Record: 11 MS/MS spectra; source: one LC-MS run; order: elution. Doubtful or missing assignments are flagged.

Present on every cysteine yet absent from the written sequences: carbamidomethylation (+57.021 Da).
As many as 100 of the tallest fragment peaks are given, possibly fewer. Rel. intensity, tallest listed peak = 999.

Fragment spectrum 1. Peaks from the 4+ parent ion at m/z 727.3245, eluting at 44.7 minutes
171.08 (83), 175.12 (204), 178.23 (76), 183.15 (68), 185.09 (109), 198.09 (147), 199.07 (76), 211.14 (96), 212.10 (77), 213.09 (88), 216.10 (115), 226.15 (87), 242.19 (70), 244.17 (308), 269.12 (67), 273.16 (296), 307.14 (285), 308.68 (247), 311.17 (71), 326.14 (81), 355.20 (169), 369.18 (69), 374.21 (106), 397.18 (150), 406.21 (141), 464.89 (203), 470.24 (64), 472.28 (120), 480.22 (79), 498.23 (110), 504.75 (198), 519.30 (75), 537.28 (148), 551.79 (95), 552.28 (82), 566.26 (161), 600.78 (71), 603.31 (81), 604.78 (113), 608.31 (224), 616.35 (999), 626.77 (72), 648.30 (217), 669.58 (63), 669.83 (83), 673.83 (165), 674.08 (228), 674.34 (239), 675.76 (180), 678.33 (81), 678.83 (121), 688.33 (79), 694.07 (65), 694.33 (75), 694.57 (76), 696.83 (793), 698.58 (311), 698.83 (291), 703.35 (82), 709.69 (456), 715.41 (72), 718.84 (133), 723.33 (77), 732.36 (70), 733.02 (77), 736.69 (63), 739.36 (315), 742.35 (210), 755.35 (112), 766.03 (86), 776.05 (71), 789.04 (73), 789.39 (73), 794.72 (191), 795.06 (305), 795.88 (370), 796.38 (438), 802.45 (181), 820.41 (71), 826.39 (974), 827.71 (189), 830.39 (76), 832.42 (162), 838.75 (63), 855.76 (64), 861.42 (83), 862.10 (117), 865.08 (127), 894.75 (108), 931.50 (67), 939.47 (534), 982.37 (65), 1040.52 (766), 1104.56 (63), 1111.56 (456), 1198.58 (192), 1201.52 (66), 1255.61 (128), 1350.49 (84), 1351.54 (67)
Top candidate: QSLGES[+79.9663]PRTLS[+79.9663]PTPSAEGYQDVRDR
Confidence in the match: 0.75
Other possibilities: QSLGESPRT[+79.9663]LS[+79.9663]PTPSAEGYQDVRDR [0.05]; QSLGES[+79.9663]PRT[+79.9663]LSPTPSAEGYQDVRDR [0.05]
The fragments leave the site open.
Identified fragments (top candidate):
ion	m/z
y1	175.12
b2-H2O	198.09
b2-NH3	199.07
b2	216.10
y4++	273.16
b3-H2O	311.17
y12+++	464.89
y8++	504.75
b10-H2O++	566.26
y10++	604.78
y11++	648.30
y12++	696.83
y19+++	742.35
y14++	795.88
y14++ isotope	796.38
y15-H3PO4++	830.39
Apparently also in the isolation window: AGAGSATLSMAYAGAR, 2+, precursor 727.86. Ions: y4 374.21, y6 608.31, y7 739.36, y8 826.39, y9 939.47, y10 1040.52, y11 1111.56, y12 1198.58, y13 1255.61

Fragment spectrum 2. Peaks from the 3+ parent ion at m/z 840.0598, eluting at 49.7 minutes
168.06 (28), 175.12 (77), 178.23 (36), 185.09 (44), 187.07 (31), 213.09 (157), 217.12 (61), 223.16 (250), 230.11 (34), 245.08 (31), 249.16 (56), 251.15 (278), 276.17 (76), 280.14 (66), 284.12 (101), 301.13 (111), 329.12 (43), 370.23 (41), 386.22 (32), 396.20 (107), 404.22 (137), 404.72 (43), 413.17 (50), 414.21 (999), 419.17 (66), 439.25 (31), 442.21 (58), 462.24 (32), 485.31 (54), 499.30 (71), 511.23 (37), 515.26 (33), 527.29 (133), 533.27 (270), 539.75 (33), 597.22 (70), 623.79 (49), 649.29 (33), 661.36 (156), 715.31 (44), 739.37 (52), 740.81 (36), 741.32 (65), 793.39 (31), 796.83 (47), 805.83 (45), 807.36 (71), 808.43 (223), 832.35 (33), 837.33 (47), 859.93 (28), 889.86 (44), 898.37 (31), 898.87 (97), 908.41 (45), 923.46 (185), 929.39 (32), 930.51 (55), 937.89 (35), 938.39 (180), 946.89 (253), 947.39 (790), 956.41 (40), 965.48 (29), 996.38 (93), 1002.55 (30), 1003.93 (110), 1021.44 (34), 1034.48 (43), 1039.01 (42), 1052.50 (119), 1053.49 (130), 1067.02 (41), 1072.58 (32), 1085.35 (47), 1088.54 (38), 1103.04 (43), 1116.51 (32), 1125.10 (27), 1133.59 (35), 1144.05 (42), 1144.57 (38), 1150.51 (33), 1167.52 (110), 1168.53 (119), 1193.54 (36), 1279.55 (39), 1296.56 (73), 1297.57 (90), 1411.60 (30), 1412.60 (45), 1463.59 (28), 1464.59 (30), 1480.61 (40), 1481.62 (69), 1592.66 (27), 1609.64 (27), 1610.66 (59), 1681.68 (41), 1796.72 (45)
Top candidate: RRGS[+79.9663]GQDLAGPAPETLEQTEGATP
Confidence in the match: 0.90
Other possibilities: none
Identified fragments:
ion	m/z
y2	217.12
b3	370.23
b7++	419.17
b4-H3PO4	439.25
b9-H3PO4++	462.24
b9++	511.23
b10++	539.75
b12++	623.79
b7-H3PO4	739.37
b7	837.33
b17++	908.41
b18-H3PO4++	923.46
b9	1021.44
b21-H3PO4++	1067.02
b23-NH3++	1193.54

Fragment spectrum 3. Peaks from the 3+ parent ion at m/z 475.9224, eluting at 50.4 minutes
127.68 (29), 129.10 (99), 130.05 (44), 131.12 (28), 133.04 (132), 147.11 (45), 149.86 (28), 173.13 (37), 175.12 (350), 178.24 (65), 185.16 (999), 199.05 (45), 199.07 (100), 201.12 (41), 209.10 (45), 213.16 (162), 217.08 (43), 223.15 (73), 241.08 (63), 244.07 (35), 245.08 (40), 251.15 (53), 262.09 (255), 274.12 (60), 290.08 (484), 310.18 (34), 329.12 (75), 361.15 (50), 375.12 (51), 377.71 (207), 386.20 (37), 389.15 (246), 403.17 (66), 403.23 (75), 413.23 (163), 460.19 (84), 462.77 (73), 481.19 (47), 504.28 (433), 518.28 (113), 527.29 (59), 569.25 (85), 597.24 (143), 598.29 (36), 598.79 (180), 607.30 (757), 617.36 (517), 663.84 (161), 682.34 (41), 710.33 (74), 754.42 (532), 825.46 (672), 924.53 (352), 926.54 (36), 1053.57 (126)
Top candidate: VICEVAHITLDR
Confidence in the match: 0.99
Other possibilities: none
Identified fragments:
ion	m/z
C(cam) immonium	133.04
y1	175.12
a2	185.16
int. AH	209.10
b2	213.16
int. HI-CO	223.15
int. HI	251.15
int. CE-CO	262.09
int. IC	274.12
int. CE	290.08
y6++	377.71
y3-NH3	386.20
int. CEV	389.15
int. ICE	403.17
y3	403.23
y7++	413.23
int. CEVA	460.19
y8++	462.77
y4	504.28
y9-H2O++	518.28
y9++	527.29
y10-H2O++	598.29
y10-NH3++	598.79
y10++	607.30
y5	617.36
y11++	663.84
y6	754.42
y7	825.46
y8	924.53
y9	1053.57

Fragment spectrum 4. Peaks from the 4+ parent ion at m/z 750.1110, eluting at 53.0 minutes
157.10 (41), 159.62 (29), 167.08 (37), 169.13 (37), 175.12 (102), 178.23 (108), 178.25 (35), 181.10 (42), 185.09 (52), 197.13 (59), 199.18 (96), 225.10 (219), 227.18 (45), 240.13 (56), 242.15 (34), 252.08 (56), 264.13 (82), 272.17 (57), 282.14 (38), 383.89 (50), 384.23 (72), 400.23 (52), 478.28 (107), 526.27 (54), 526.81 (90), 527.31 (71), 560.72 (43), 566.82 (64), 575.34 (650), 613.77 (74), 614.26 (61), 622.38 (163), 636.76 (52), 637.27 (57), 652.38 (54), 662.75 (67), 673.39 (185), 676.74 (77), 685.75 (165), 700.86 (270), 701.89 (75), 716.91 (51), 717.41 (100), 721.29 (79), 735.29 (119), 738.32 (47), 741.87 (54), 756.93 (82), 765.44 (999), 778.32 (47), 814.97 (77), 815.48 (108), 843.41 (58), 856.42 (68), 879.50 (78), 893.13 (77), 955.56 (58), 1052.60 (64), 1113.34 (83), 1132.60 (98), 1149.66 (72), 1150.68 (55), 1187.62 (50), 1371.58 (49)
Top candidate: SHS[+79.9663]DNGTDAFKEVPSPVPPPHVPPRPR
Confidence in the match: 0.70
Other possibilities: SHSDNGT[+79.9663]DAFKEVPSPVPPPHVPPRPR [0.15]
The fragments leave the site open.
Identified fragments (top candidate):
ion	m/z
int. PS-CO	157.10
int. PS-H2O	167.08
int. VP-CO	169.13
y1	175.12
int. PS	185.09
int. VP	197.13
b2	225.10
int. PSP-H2O	264.13
y2	272.17
int. PSP	282.14
y10+++	383.89
y8++	478.28
y9++	526.81
y10-NH3++	566.82
y10++	575.34
y5	622.38
y12++	673.39
b12-NH3++	676.74
y13++	716.91
y14-NH3++	756.93
y14++	765.44
y15++	814.97
y15++ isotope	815.48
y16++	879.50
y8	955.56
y9	1052.60
y10	1149.66

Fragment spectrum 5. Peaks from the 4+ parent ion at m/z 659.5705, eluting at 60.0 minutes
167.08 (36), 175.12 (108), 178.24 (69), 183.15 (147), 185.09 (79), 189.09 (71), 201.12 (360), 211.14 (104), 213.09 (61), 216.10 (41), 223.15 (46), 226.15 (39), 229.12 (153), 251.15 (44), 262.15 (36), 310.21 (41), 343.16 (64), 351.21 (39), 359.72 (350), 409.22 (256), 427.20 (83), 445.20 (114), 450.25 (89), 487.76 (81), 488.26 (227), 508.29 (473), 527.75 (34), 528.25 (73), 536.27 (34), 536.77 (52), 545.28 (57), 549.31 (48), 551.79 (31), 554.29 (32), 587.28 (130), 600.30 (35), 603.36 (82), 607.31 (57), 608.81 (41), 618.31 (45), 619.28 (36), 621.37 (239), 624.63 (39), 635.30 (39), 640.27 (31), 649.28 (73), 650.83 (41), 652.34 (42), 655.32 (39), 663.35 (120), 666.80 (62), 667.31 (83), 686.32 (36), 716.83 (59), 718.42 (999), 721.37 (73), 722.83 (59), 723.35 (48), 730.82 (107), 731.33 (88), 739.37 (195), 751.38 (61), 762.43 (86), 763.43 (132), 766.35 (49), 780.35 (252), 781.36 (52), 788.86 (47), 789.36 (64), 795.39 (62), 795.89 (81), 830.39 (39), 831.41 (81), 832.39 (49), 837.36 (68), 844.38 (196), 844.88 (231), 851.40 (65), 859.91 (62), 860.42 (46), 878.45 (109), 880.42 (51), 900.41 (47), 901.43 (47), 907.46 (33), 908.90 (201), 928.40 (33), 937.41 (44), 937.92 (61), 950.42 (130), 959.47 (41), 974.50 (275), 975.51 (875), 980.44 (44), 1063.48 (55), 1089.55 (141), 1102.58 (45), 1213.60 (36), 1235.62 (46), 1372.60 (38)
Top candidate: SGAQTPKS[+79.9663]PPEHYVQETPLVFSR
Confidence in the match: 0.70
Other possibilities: SGAQT[+79.9663]PKSPPEHYVQETPLVFSR [0.30]
The fragments leave the site open.
Identified fragments (top candidate):
ion	m/z
y1	175.12
int. PL-CO	183.15
int. PL	211.14
b3	216.10
int. PK	226.15
y2	262.15
int. PLV	310.21
y6++	359.72
y3	409.22
b5-H2O	427.20
b5	445.20
y4	508.29
y5-H2O	603.36
y5	621.37
b12++	649.28
b7-H2O	652.34
y6	718.42
int. PPEHYV	723.35
b13++	730.82
b8-H3PO4	739.37
b14++	780.35
b15-H3PO4++	795.39
b15-H3PO4++ isotope	795.89
b8	837.36
b15++	844.38
b15++ isotope	844.88
b16-H3PO4++	859.91
b16++	908.90
b17-H2O++	950.42
Apparently also in the isolation window: DLNPDVNVFQR, 2+, precursor 658.83. Ions: b2 229.12, b3 343.16, y3 450.25, y4 549.31, y5 663.35, y6 762.43, y8 974.50

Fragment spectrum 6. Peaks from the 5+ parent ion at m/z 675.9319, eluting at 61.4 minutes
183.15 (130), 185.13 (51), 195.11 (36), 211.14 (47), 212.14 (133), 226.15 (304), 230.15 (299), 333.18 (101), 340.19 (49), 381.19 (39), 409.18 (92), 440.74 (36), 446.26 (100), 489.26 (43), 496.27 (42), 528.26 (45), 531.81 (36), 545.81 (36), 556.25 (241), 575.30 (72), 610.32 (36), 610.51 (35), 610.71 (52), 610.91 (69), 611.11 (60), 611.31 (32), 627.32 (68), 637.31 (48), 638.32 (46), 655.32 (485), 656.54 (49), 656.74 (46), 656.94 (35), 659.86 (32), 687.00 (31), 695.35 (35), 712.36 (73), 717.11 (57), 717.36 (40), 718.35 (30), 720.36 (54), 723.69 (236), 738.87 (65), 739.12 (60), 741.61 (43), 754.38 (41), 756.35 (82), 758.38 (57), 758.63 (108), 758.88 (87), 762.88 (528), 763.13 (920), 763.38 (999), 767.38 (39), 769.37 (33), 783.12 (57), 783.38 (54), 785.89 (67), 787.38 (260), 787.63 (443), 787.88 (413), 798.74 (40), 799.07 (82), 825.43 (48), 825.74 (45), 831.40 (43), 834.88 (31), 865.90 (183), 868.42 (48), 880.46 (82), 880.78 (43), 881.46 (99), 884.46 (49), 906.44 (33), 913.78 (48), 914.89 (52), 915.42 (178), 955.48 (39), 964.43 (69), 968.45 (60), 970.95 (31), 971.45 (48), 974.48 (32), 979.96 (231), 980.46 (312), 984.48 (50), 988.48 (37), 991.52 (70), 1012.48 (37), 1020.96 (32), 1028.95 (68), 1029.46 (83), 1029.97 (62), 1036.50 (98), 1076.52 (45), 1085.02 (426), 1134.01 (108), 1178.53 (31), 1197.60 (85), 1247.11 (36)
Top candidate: TKPSSHFVPKPIEVCMYREPS[+79.9663]LHEIGEK
Confidence in the match: 0.99
Other possibilities: none
Identified fragments:
ion	m/z
b2-H2O	212.14
b2	230.15
y3	333.18
int. PIE	340.19
int. PSSH	409.18
y4	446.26
y9-H3PO4++	496.27
int. PSSHF	556.25
y5	575.30
b6	638.32
int. PSSHFV	655.32
y6	712.36
y12-H3PO4++	720.36
y18+++	756.35
b7-H2O	767.38
y13-H3PO4++	785.89
y20+++	831.40
y13++	834.88
y14-H3PO4++	865.90
b8	884.46
y14++	914.89
y15++	964.43
y16-H3PO4++	979.96
y16-H3PO4++ isotope	980.46
y9-H3PO4	991.52
y16++	1028.95
y17-H3PO4++	1036.50
y18-H3PO4++	1085.02
y18++	1134.01
y20-H3PO4++	1197.60

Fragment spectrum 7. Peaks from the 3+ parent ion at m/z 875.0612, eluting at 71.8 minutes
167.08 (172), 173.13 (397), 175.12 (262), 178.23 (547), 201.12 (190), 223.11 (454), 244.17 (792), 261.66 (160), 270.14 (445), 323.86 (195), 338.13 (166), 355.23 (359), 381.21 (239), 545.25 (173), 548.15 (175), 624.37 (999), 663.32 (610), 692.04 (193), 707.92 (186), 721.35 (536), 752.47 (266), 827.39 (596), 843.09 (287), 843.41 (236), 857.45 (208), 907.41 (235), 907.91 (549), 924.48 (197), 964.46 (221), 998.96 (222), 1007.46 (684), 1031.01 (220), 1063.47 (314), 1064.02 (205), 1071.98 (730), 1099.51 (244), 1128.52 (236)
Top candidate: SLS[+79.9663]IESLCPDEGRHLADWQSSR
Confidence in the match: 0.70
Other possibilities: S[+79.9663]LSIESLCPDEGRHLADWQSSR [0.20]
The fragments leave the site open.
Identified fragments (top candidate):
ion	m/z
a2	173.13
y1	175.12
b2	201.12
b3-H3PO4	270.14
y5	663.32
y12++	721.35
y14++	827.39
y15++	907.41
y17++	1007.46
y18-NH3++	1063.47
y18++	1071.98
y19++	1128.52

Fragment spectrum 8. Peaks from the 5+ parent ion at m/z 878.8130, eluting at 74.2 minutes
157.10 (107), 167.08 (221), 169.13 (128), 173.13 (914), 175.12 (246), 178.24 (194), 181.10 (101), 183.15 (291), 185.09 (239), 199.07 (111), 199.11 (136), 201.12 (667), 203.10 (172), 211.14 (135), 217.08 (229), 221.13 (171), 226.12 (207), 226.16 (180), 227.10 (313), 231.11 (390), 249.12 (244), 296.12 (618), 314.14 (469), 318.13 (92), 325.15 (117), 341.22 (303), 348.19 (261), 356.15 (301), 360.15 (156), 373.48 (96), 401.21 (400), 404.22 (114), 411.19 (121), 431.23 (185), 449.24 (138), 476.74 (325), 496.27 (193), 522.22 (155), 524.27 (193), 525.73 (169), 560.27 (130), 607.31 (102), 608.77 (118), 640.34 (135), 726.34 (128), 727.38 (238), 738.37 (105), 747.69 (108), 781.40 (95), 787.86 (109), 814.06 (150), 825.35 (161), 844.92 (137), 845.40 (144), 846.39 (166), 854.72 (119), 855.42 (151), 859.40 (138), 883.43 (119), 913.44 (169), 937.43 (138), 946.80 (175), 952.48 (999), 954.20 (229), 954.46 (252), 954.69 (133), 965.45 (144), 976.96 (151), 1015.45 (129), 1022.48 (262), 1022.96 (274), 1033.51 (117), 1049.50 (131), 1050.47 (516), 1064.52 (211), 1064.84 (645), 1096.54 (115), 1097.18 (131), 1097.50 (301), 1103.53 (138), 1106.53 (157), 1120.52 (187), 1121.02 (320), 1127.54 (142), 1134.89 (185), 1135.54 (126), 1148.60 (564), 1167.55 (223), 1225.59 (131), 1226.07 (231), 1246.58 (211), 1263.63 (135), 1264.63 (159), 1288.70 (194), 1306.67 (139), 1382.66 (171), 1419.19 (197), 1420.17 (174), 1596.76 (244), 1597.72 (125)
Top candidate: SLFTEPSEPLPEEPKLEGMAFHHCHKDPVPQSGLS[+79.9663]PER
Confidence in the match: 0.90
Other possibilities: none
Identified fragments:
ion	m/z
a2	173.13
y1	175.12
b2	201.12
int. EPS-H2O	296.12
int. EPS	314.14
b3	348.19
int. PEE	356.15
y3	401.21
int. PSEP	411.19
b4-H2O	431.23
b4	449.24
y9-H3PO4++	476.74
int. PSEPL	524.27
y9++	525.73
b5-H2O	560.27
y6-H3PO4	640.34
y7-H3PO4	727.38
y7	825.35
y15-H3PO4++	844.92
y16-H3PO4++	913.44
y9-H3PO4	952.48
y9	1050.47
y28+++	1097.18
y11-H3PO4	1148.60
b22-NH3++	1225.59
y11	1246.58
y12-H3PO4	1263.63
y12-H3PO4 isotope	1264.63
b24++	1382.66

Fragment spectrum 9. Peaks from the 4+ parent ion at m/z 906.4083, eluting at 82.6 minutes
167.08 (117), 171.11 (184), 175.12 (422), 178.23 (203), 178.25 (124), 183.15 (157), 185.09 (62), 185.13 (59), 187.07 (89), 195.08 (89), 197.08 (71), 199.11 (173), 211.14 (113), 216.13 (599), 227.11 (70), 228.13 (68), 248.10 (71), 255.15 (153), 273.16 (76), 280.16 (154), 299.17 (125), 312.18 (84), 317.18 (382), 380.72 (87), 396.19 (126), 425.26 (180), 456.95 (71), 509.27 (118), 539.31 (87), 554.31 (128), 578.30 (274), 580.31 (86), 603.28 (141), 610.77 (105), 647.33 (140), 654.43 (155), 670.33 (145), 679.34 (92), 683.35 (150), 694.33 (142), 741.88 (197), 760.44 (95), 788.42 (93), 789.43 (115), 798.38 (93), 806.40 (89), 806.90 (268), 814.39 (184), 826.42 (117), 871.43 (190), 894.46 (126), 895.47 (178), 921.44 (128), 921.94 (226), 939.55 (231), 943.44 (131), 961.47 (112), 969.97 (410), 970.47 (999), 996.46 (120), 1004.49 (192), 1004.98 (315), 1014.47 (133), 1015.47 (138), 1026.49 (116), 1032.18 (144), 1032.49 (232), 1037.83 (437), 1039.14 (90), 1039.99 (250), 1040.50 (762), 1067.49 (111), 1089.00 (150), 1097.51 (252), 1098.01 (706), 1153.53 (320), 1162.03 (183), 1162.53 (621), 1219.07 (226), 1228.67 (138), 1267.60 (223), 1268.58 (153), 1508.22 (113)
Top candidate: SKTPPSNLS[+79.9663]PIEDAS[+79.9663]PTEELRQAAEMEELHR
Confidence in the match: 0.70
Other possibilities: SKTPPS[+79.9663]NLSPIEDAS[+79.9663]PTEELRQAAEMEELHR [0.25]
The fragments leave the site open.
Identified fragments (top candidate):
ion	m/z
y1	175.12
b2-NH3	199.11
b2	216.13
b3-H2O	299.17
y2	312.18
b3	317.18
int. PPSN	396.19
y3	425.26
int. PPSNL	509.27
y4	554.31
b6-H2O	580.31
y5	683.35
y12++	741.88
y13++	806.40
y6	814.39
b9-H3PO4	894.46
y15++	921.44
y15++ isotope	921.94
y7	943.44
y16-NH3++	961.47
y16++	969.97
y8-H2O	996.46
y17-H3PO4++	1004.49
y8	1014.47
y8 isotope	1015.47
y18-H3PO4++	1039.99
y9-H2O	1067.49
y18++	1089.00
y19-H3PO4++	1097.51
y20-H3PO4++	1162.03

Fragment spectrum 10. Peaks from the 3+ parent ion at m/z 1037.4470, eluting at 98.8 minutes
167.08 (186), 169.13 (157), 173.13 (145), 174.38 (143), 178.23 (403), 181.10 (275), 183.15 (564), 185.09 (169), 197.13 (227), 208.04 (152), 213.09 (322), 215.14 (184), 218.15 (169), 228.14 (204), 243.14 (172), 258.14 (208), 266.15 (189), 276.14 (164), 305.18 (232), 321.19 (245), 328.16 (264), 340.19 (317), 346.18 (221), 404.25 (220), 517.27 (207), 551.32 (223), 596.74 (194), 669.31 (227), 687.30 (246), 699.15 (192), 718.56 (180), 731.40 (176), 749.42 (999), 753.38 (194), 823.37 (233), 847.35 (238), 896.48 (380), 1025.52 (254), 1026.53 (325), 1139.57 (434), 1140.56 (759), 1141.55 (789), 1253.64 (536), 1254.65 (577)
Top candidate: M[+15.9949]KES[+79.9663]ETFSDSS[+79.9663]PIEIIDEFPTFVSAK
Confidence in the match: 0.25
Other possibilities: M[+15.9949]KESETFS[+79.9663]DSS[+79.9663]PIEIIDEFPTFVSAK [0.15]; M[+15.9949]KESET[+79.9663]FSDSS[+79.9663]PIEIIDEFPTFVSAK [0.10]; M[+15.9949]KESETFSDS[+79.9663]S[+79.9663]PIEIIDEFPTFVSAK [0.10]; another sequence or form [0.40]
The fragments leave the site open.
Identified fragments (top candidate):
ion	m/z
y2	218.15
b2	276.14
y3	305.18
int. FPT-H2O	328.16
int. PIE	340.19
int. FPT	346.18
y4	404.25
y5	551.32
y7-H2O	731.40
y7	749.42
y8	896.48
y9	1025.52
y10	1140.56
y11	1253.64
y11 isotope	1254.65

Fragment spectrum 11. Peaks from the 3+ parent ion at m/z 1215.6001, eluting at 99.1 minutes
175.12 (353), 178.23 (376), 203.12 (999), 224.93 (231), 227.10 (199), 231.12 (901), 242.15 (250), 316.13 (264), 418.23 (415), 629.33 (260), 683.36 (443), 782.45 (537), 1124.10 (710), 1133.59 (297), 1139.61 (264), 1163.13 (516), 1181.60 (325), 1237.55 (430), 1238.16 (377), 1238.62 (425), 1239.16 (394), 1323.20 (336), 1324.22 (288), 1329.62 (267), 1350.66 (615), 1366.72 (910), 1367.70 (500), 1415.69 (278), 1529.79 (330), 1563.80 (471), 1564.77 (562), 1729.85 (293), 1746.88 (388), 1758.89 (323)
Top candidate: MVIENDLSGLIDFTRLPS[+79.9663]PTPENKDLFFVTR
Confidence in the match: 0.75
Other possibilities: MVIENDLSGLIDFTRLPSPT[+79.9663]PENKDLFFVTR [0.05]; MVIENDLSGLIDFT[+79.9663]RLPSPTPENKDLFFVTR [0.05]
The fragments leave the site open.
Identified fragments (top candidate):
ion	m/z
y1	175.12
a2	203.12
int. PE	227.10
b2	231.12
y11++	683.36
y6	782.45
y19-H3PO4++	1124.10
y9	1139.61
y20-H3PO4++	1181.60
y21-H3PO4++	1238.16
y23-H3PO4++	1323.20
y24-H3PO4++	1366.72
y24++	1415.69
y26++	1529.79
y13	1563.80

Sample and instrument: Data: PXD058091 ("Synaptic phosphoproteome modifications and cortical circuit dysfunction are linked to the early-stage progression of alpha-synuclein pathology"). Sample from Mus musculus. Mice were injected in the cortex or striatum with mouse alpha-synuclein preformed fibrils (PFFs) or monomeric alpha-synuclein as control to model early synucleinopathy. Phosphoproteomics of sensorimotor cortex homogenates 3 months post-injection compares PFF- versus monomer-injected animals for each injection site. Recorded for this sample: strain: C57; material: sensorimotor cortex homogenate; treatment: alpha-synuclein preformed fibrils; time: 3 months post-injection; extract: phosphopeptide enrichment (PolyMAC). Protease: trypsin. Instrument: Orbitrap Fusion Lumos, HCD.